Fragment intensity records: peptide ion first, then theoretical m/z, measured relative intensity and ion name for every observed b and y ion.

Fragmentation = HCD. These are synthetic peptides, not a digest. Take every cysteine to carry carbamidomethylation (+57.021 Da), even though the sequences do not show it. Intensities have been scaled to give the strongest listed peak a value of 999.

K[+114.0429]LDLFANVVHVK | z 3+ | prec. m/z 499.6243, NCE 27
147.113 110 [y1]
241.658 30 [y4++]
246.181 110 [y2]
291.192 100 [y5++]
348.214 200 [y6++]
356.229 90 [b2]
366.208 40 [b5++]
383.240 290 [y3]
383.732 230 [y7++]
401.727 90 [b6++]
457.266 120 [y8++]
458.748 70 [b7++]
471.256 200 [b3]
482.309 999 [y4]
508.282 40 [b8++]
513.808 30 [y9++]
571.322 130 [y10++]
581.377 480 [y5]
584.340 939 [b4]
626.346 90 [b10++]
627.864 60 [y11++]
675.880 50 [b11++]
695.420 919 [y6]
731.409 879 [b5]
766.457 569 [y7]
802.446 400 [b6]
913.525 110 [y8]
916.489 360 [b7]
1015.557 30 [b8]
1114.625 30 [b9]

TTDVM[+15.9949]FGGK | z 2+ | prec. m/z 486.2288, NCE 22
147.113 20 [y1]
203.103 899 [b2]
204.134 30 [y2]
261.156 60 [y3]
318.130 130 [b3]
385.181 40 [y7++]
408.224 100 [y4]
417.198 40 [b4]
435.705 230 [y8++]
555.260 160 [y5]
564.233 20 [b5]
654.328 160 [y6]
769.355 999 [y7]
870.403 100 [y8]

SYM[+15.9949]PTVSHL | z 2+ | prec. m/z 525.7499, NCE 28
132.102 10 [y1]
251.103 140 [b2]
269.161 110 [y2]
327.184 20 [y6++]
356.193 130 [y3]
398.138 100 [b3]
400.702 290 [y7++]
455.261 50 [y4]
482.234 10 [y8++]
556.309 60 [y5]
653.362 999 [y6]
800.397 230 [y7]

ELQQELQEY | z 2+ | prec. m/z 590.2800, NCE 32
182.081 999 [y1]
243.134 80 [b2]
311.124 70 [y2]
371.193 310 [b3]
439.182 40 [y3]
499.251 210 [b4]
628.294 360 [b5]
741.378 120 [b6]

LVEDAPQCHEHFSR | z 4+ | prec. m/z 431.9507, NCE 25
175.119 10 [y1]
213.160 210 [b2]
262.151 30 [y2]
273.643 20 [y4++]
338.164 10 [y5++]
399.845 829 [y9+++]
406.694 60 [y6++]
409.219 60 [y3]
423.524 230 [y10+++]
457.229 30 [b4]
461.867 30 [y11+++]
486.709 200 [y7++]
504.881 70 [y12+++]
528.266 20 [b5]
537.904 50 [y13+++]
546.278 60 [y4]
550.738 120 [y8++]
590.259 20 [b10++]
599.265 999 [y9++]
634.783 320 [y10++]
675.321 30 [y5]
692.297 330 [y11++]
756.818 100 [y12++]
812.380 20 [y6]
972.410 30 [y7]

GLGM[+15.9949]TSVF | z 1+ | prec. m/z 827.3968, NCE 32
166.086 70 [y1]
171.113 200 [b2]
228.134 999 [b3]
265.155 140 [y2]
375.170 490 [b4]
453.234 120 [y4]
476.217 250 [b5]
563.249 210 [b6]
600.270 80 [y5]
662.318 120 [b7]